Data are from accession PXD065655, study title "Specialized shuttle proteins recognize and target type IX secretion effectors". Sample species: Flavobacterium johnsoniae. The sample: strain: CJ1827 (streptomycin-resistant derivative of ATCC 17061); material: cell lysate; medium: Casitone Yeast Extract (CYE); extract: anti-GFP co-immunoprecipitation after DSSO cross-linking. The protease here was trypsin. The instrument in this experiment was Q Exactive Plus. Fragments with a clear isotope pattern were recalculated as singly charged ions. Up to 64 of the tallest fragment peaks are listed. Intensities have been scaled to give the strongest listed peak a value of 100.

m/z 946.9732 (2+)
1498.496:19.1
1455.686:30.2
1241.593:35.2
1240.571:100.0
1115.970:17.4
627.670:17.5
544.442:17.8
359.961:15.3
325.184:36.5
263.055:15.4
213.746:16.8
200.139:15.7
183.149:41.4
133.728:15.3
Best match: NLPINTPNSEFGAVEYK - 0.60; else something unlisted - 0.40
Measured neutral mass: 1891.932 Da
Peaks accounted for: 1240.571 = y11 | 325.184 = b3 | 1455.686 = y13 | 200.139 = a2